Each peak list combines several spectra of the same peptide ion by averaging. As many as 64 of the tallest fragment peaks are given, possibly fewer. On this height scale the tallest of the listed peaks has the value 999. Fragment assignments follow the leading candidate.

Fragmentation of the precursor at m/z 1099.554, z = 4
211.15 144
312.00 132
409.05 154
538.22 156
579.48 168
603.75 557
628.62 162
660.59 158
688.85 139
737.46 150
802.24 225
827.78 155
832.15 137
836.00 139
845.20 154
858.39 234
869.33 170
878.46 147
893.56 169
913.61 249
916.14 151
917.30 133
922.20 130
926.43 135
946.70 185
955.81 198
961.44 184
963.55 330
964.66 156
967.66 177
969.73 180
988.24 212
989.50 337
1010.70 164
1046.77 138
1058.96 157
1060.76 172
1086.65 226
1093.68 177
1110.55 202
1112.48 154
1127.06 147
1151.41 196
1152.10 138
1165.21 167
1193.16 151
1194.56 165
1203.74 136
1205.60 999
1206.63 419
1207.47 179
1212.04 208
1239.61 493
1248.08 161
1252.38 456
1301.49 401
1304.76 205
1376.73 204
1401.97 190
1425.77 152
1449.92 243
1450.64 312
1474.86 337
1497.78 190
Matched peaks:
603.75 → y11^2+
858.39 → y8
963.55 → b10
964.66 → b10 isotope
989.50 → y19^2+
1093.68 → y21-H2O^2+
1110.55 → b11
1151.41 → y22^2+
1194.56 → y23^2+
1205.60 → y11
1206.63 → y11 isotope
1239.61 → b12
1252.38 → y24^2+
1301.49 → y25^2+
1304.76 → y12
1401.97 → y27^2+
1450.64 → y28^2+
1474.86 → y14
Putative peptide: GEIHAAGLDVFEQEPLSVDSPLLSMAN(+0.98)VVAVPHIGSATHETR, high
PTMs: deamidation on N27; Calculated mass: 4394.1853 Da; Intensity explained: 45%; Taxon: Escherichia coli

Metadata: The origin of the sample is Escherichia coli. MS/MS fragmentation: HCD. Fragments were measured at unit resolution, so match them within 0.5 m/z.